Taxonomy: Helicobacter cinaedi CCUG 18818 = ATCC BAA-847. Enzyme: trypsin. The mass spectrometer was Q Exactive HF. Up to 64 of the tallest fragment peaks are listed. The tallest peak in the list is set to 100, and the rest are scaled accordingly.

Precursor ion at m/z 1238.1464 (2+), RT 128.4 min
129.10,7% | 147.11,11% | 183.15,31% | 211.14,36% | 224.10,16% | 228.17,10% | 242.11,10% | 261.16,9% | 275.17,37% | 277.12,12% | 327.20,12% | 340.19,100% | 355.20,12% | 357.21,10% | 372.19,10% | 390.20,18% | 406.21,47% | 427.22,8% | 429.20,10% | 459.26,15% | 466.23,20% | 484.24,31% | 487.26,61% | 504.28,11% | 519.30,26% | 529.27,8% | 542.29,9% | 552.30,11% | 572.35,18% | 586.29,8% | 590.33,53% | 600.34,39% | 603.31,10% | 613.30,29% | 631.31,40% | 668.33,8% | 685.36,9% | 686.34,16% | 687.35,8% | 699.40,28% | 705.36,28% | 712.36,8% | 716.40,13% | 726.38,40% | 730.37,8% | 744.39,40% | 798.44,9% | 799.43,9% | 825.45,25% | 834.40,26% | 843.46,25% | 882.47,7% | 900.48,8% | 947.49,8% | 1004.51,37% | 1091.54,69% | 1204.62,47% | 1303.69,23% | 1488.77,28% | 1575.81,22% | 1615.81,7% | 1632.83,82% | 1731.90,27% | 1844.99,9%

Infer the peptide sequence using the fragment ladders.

Precursor m/z 1238.1464, charge 2+, neutral mass 2474.278 Da.

y series, reading in from the C-terminus, initial value water plus a proton (19.018):
y1 147.11: +128.09 = K
y ion 275.17: +128.06 = a gap that could be Q, or A + G
y ion 406.21: +131.04 = M
y ion 519.30: +113.09 = L/I
y ion 590.33: +71.03 = A
y ion 705.36: +115.03 = D
y ion 834.40: +129.04 = E
y ion 947.49: +113.09 = L/I
y ion 1004.51: +57.02 = G
y ion 1091.54: +87.03 = S
y ion 1204.62: +113.08 = L/I
y ion 1303.69: +99.07 = V
y ion 1488.77: +185.08 = a gap that could be A + N, or G + Q
y ion 1575.81: +87.04 = S
y ion 1632.83: +57.02 = G
y ion 1731.90: +99.07 = V
y ion 1844.99: +113.09 = L/I
How far from the last y ion to MH+? 630.30 = a stretch of undetermined residues

b ladder (N-terminus first), start = proton (1.007):
b ion 242.11: +241.10 = a stretch of undetermined residues
b ion 355.20: +113.09 = L/I
b ion 484.24: +129.04 = E
b ion 631.31: +147.07 = F
b ion 744.39: +113.08 = L/I
b ion 843.46: +99.07 = V
b ion 900.48: +57.02 = G

So far the sequence reads (241.10 Da)LEFLVGS(185.08 Da)VLSGLEDALM(128.06 Da)K, with masses in place of the unread parts. L stands for leucine or isoleucine, which have the same mass.

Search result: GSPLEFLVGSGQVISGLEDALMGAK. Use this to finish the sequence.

- GSP: calculated 241.106, observed 241.10
- GQ: calculated 185.080, observed 185.08
- GA: calculated 128.059, observed 128.06
Total: 2474.273 Da calculated, 2474.278 Da from the precursor.

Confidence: confident
Fragment ions:
y1: 147.11
y3: 275.17
y4: 406.21
y5: 519.30
y6: 590.33
y7: 705.36
y8: 834.40
y9: 947.49
y10: 1004.51
y11: 1091.54
y12: 1204.62
y13: 1303.69
y15: 1488.77
y16: 1575.81
y17: 1632.83
y18: 1731.90
y19: 1844.99
b3: 242.11
b4: 355.20
b5: 484.24
b6: 631.31
b7: 744.39
b8: 843.46
b9: 900.48
y1-H2O: 129.10
y7-H2O: 687.35
y17-NH3: 1615.81
b3-H2O: 224.10
b5-H2O: 466.23
b6-H2O: 613.30
b7-H2O: 726.38
b8-H2O: 825.45
b9-H2O: 882.47
a4: 327.20
a6: 603.31
a7: 716.40
PL-CO internal: 183.15
PL internal: 211.14
FL internal: 261.16
EF internal: 277.12
PLE internal: 340.19
LVGS internal: 357.21
SGQV internal: 372.19
LEF internal: 390.20
SPLE internal: 427.22
PLEF internal: 487.26
PLEFL internal: 600.34